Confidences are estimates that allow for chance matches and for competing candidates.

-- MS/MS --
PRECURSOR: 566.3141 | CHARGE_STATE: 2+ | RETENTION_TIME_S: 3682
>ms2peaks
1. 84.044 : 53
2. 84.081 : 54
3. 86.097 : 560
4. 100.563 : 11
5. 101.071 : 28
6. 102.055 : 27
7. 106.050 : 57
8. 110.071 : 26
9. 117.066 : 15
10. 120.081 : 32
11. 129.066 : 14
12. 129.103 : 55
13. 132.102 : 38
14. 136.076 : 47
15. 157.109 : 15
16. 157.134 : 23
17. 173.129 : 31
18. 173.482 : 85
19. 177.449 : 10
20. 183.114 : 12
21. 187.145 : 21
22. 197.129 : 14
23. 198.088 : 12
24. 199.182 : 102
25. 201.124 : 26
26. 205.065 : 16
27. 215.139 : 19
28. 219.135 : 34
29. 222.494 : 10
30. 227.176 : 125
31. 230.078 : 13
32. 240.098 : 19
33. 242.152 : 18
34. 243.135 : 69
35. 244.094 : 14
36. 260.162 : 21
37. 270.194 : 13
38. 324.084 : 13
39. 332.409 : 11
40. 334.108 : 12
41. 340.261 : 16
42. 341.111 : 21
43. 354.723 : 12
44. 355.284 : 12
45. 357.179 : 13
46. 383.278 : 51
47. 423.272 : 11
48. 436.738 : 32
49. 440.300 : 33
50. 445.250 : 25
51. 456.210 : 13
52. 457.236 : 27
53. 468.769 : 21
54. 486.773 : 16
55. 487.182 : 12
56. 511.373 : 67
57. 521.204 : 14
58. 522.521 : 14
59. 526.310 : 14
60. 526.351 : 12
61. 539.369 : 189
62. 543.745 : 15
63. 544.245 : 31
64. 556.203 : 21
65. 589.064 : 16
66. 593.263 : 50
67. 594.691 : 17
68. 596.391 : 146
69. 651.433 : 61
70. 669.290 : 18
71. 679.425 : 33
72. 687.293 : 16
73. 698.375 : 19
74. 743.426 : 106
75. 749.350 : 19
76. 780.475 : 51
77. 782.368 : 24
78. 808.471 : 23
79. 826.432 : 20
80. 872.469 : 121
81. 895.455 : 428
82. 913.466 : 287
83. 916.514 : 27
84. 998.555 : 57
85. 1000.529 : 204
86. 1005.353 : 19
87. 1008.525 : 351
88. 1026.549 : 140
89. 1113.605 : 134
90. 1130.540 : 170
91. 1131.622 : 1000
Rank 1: RLLGVGM[Oxidation]EQL
Match probability: 99%
Alternatives: nothing close
Mods: oxidation on M7
Formula: C48H86N14O15S
Calculated mass: 1130.6118 Da
Explained intensity: 49%
Bond coverage: 8 of 9
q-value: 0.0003
From protein: H(+)/Cl(-) exchange transporter 5 (CLCN5, P51795)
Position in protein: 537-546
Taxon: Homo sapiens
Order not shown by the fragments: R1-L2
Fragment ions: 132.102 (y1); 260.162 (y2); 593.263 (y5); 749.350 (y7); 270.194 (b2); 383.278 (b3); 440.300 (b4); 539.369 (b5); 596.391 (b6); 743.426 (b7); 872.469 (b8); 436.738 (b8(2+)); 1000.529 (b9); 242.152 (y2-H2O); 243.135 (y2-NH3); 423.272 (b4-NH3); 679.425 (b7-CH4SO); 808.471 (b8-CH4SO); 355.284 (a3); 511.373 (a5); 1131.622 (precursor); 334.108 (internal GM[Oxidation]E); 84.044 (Imm-E-H2O); 86.097 (Imm-L/I); 101.071 (Imm-Q); 102.055 (Imm-E)

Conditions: Source organism: Homo sapiens. Conditions of this sample: run type: fraction series; strain: SK-N-MC expressing HLA-A*02:01; material: cells; health: Ewing sarcoma; treatment: untreated; extract: HLA class I peptides (bb7.2 immunoprecipitation); fraction: 5. Protease: none. The instrument used was Orbitrap Fusion.